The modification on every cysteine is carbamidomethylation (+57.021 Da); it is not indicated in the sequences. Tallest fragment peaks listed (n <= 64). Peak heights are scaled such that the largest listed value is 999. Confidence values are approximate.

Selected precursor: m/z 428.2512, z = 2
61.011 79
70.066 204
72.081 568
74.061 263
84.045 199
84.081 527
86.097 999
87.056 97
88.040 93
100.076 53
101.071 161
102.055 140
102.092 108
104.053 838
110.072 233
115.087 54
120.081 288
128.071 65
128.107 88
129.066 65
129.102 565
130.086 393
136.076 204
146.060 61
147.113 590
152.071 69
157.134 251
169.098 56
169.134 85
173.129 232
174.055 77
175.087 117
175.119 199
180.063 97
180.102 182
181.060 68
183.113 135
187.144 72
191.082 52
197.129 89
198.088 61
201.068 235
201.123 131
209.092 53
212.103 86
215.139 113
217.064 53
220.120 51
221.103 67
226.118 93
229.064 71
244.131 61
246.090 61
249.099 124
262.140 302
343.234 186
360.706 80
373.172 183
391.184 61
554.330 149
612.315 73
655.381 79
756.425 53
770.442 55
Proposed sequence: VTTPNPVK
Certainty: secure, 99%
Also possible: none in contention
Calculated monoisotopic mass: 854.4862 Da
Error: +2.0 ppm
Bond coverage: 5 of 7
Protein match: ANK_REP_REGION domain-containing protein (CELE_T07C4.3, A0A8S4SL88)
Position in protein: 430-437
Stretches of unproven order: P4-N5, P6-V7
Peak labels:
- immonium P, 70.066
- immonium V, 72.081
- immonium T, 74.061
- immonium K-NH3, 84.081
- immonium N, 87.056
- y1-H2O, 129.102
- y1-NH3, 130.086
- y1, 147.113
- a2, 173.129
- b2-H2O, 183.113
- b2, 201.123
- y3, 343.234
- y5, 554.330
- y6, 655.381
- y7, 756.425

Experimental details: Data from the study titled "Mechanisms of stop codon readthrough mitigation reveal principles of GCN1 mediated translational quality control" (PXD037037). Species in the dataset: Caenorhabditis elegans and Homo sapiens. Digestion was done with trypsin. Measured on Q Exactive HF (HCD).